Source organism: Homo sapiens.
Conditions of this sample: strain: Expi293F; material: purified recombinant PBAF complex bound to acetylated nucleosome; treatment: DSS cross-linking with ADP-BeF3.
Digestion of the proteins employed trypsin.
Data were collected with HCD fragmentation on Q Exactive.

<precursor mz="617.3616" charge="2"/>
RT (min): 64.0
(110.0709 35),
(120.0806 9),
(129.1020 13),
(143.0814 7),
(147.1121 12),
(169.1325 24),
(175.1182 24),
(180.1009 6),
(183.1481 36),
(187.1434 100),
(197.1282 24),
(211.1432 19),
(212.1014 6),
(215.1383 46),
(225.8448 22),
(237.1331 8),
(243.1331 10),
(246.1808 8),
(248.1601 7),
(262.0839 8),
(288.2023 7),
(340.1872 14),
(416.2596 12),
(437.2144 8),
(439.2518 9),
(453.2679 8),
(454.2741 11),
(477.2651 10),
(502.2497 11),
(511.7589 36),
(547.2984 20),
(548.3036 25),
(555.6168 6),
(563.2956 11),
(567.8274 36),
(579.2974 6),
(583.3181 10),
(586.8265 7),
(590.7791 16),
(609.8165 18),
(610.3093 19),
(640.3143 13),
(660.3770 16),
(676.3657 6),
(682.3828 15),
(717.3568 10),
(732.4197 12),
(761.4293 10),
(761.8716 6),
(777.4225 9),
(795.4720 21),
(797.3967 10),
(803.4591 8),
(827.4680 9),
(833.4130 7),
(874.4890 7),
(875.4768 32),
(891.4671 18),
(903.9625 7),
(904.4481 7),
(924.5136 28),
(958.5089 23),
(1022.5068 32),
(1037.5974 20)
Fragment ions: 147.1121 is y1+ +K | 246.1808 is y2+ +V | 454.2741 is y4+ +AH | 583.3181 is y5+ +E | 682.3828 is y6+ +V | 795.4720 is y7+ +L | 924.5136 is y8+ +E | 1037.5974 is y9+ +L | 567.8274 is y10++ +P | 197.1282 is b2+ +VP | 439.2518 is b4+ +LE | 129.1020 is y1-H2O+ | 169.1325 is a2+ | 340.1872 is int(PLE) | 437.2144 is int(VEAH) | 453.2679 is int(PLEL) | 110.0709 is imm H
Proposed peptide: VPLELVEAHVK, secure
Formula: C57H96N14O16
Mass error: -3.4 ppm
Explained intensity: 28%
Bonds covered: 9 of 10
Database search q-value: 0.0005
Source protein: SWI/SNF complex subunit SMARCC1 (SMARCC1, Q92922)
Protein positions: 729-739
Organism: Homo sapiens
Specificity: one end was not made by the enzyme